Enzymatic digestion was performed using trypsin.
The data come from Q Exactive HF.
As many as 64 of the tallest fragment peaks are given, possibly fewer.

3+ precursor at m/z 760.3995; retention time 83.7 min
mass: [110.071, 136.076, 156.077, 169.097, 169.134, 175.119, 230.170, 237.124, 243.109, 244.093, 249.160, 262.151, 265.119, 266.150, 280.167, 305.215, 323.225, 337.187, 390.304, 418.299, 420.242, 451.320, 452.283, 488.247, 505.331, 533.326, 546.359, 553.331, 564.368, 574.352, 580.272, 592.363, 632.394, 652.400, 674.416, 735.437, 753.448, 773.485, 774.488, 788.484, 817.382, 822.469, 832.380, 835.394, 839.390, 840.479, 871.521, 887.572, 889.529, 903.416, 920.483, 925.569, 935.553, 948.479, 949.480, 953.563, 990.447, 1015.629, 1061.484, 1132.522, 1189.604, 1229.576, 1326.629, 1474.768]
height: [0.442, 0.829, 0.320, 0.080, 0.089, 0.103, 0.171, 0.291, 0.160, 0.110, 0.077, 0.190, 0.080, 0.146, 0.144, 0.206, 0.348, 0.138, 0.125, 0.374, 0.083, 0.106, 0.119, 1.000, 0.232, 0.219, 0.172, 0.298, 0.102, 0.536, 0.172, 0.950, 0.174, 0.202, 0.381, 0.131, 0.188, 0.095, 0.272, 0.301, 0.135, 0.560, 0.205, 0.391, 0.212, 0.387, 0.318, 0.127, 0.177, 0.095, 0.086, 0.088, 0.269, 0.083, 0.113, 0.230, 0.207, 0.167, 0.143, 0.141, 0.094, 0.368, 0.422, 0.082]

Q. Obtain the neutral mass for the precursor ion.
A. It is 2278.177 Da, since (m/z − 1.00728) × 3 gives that value.

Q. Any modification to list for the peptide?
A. Yes, it is modified: a TMTpro tag on the N-terminus.

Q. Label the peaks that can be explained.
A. y1 +R 175.119, y2 +S 262.151, y4 +PE 488.247, y8 832.380, y9 +A 903.416, y10 +S 990.447, y11 +A 1061.484, y12 +A 1132.522, y13 +P 1229.576, y14 +P 1326.629, b1 +(+304.21)-F 452.283, b2 +T 553.331, b3 +V 652.400, b4 +T 753.448, b5 +S 840.479, b6 +L 953.563, b4-H2O 735.437, b5-H2O 822.469, b6-H2O 935.553, a6 925.569, internal-PPA 266.150, internal-PPAA 337.187, whole tag 305.215

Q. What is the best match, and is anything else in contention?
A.
- (+304.21)-FTVTSLPPAASAASADPESR (confident)

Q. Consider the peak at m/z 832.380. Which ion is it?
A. The peak at m/z 832.380 is assigned to y8, which represents the last 8 residues (ASADPESR), charge 1+.